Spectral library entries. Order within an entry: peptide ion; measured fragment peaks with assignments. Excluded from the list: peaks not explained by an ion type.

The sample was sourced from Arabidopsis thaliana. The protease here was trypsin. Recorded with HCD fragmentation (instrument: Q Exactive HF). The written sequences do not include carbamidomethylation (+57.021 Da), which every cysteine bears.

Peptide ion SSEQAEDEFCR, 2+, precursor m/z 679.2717
<pre>
102.055 [33.0] E immonium,
120.081 [10.9] F immonium,
147.076 [32.8] a2,
157.061 [16.4] b2-H2O,
175.072 [18.6] b2,
175.119 [38.3] y1,
199.071 [9.0] internal SE-H2O,
217.082 [9.4] internal SE,
240.097 [33.5] internal EQ-H2O,
258.109 [17.1] internal EQ,
286.103 [45.7] b3-H2O,
304.114 [15.1] b3,
335.150 [16.4] y2,
432.172 [10.4] b4,
482.218 [35.3] y3,
611.266 [28.6] y4,
726.285 [75.9] y5,
837.324 [12.9] y6-H2O,
855.324 [86.2] y6,
926.365 [100.0] y7,
1037.390 [19.2] y8-NH3,
1054.425 [35.8] y8
</pre>
Certainty: 0.99

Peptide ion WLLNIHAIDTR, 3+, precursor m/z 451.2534
<pre>
110.072 [29.9] H immonium,
159.091 [46.2] W immonium,
175.120 [6.7] y1,
228.135 [10.3] internal LN,
259.143 [4.9] y2-NH3,
272.175 [24.7] a2,
276.167 [100.0] y2,
341.217 [18.5] internal LLN,
504.276 [6.9] y4,
526.798 [5.3] y9++,
575.315 [37.1] y5,
712.368 [33.8] y6
</pre>
Certainty: 0.99

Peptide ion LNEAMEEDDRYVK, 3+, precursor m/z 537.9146
<pre>
102.055 [18.7] E immonium,
104.053 [11.8] M immonium,
129.102 [100.0] y1-H2O,
130.086 [24.5] y1-NH3,
136.076 [33.2] Y immonium,
147.113 [49.1] y1,
200.139 [11.1] a2,
211.107 [30.5] b2-NH3,
228.134 [41.4] b2,
315.128 [32.0] internal NEA,
340.150 [9.0] b3-NH3,
527.241 [6.8] y8++,
565.346 [8.3] y4,
592.766 [23.1] y9++,
628.285 [24.8] y10++,
680.371 [10.3] y5,
683.802 [7.0] y11-H2O++,
692.808 [10.2] y11++,
749.825 [23.2] y12++,
924.439 [18.8] y7,
1053.485 [20.0] y8
</pre>
Certainty: 0.99